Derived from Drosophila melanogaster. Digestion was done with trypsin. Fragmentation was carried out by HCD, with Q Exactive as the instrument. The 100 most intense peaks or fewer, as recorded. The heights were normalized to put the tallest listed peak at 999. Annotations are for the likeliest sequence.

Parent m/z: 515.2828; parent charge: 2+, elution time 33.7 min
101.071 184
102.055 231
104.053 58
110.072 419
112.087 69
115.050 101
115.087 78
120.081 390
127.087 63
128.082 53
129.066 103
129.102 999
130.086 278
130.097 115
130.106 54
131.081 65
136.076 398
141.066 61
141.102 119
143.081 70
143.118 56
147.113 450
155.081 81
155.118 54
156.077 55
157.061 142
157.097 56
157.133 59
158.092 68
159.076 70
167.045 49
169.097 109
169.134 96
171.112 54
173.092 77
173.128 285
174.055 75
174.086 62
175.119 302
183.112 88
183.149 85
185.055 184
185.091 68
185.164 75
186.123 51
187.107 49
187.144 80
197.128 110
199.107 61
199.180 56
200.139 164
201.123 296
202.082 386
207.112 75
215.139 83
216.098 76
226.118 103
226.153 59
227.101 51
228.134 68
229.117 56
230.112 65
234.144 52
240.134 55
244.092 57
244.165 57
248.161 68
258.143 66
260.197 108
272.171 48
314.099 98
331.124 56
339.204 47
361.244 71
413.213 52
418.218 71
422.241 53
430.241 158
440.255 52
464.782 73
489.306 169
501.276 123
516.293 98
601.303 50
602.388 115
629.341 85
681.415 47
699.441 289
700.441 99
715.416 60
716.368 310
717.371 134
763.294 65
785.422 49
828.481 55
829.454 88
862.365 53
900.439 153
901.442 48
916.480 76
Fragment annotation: 102.06 (imm(E)), 129.10 (y1-H2O), 130.09 (y1-NH3), 130.11 (y1-H2O isotope), 147.11 (y1), 174.09 (a2), 185.06 (b2-NH3), 202.08 (b2), 230.11 (internal GAT), 260.20 (y2), 314.10 (b3-NH3), 331.12 (b3), 339.20 (internal PLGA), 361.24 (y3), 489.31 (y5), 602.39 (y6), 699.44 (y7), 700.44 (y7 isotope), 828.48 (y8)
Potential peptides:
- SNEPLGATIK (confidence 99%)
Monoisotopic mass: 1028.5502 Da
Precursor mass error: +0.8 ppm
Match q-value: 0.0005
Species: Drosophila melanogaster
Measured neutral mass: 1028.551 Da